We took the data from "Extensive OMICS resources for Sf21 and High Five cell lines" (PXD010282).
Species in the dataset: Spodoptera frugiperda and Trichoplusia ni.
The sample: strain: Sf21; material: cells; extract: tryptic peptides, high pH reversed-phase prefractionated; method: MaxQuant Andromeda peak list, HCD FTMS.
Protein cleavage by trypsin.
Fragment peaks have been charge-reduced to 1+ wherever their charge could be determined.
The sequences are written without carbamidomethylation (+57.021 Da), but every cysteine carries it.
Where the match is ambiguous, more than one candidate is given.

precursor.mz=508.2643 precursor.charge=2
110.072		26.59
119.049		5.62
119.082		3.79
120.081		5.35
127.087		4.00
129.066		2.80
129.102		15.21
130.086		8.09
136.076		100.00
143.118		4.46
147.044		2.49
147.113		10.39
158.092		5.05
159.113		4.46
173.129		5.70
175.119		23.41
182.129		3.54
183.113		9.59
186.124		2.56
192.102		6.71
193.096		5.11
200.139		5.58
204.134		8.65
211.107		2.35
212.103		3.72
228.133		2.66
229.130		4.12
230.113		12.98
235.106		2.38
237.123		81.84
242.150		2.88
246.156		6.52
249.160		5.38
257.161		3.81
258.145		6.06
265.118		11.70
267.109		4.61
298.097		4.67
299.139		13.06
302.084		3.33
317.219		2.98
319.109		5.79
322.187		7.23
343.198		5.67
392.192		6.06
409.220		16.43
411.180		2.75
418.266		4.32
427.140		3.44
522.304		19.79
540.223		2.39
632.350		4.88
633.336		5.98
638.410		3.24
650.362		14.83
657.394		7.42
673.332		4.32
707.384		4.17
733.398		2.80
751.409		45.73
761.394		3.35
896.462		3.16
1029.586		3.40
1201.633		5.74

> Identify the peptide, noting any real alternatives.
TYTQIYAR
P(correct): 0.99

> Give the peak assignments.
- 136.076: Imm-Y
- 158.092: y1-NH3
- 175.119: y1
- 212.103: internal-TQ-H2O
- 229.130: y2-NH3
- 230.113: internal-TQ
- 235.106: internal-YA
- 237.123: a2
- 242.150: internal-QI
- 246.156: y2
- 265.118: b2
- 343.198: internal-TQI
- 392.192: y3-NH3
- 409.220: y3
- 522.304: y4
- 633.336: y5-NH3
- 650.362: y5
- 733.398: y6-H2O
- 751.409: y6
- 896.462: y7-H2O

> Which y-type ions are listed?
y1, y2, y3, y4, y5 and y6.

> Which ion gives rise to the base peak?
The identity of the m/z 136.076 peak is Imm-Y: the immonium ion of tyrosine.

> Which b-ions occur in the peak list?
b2.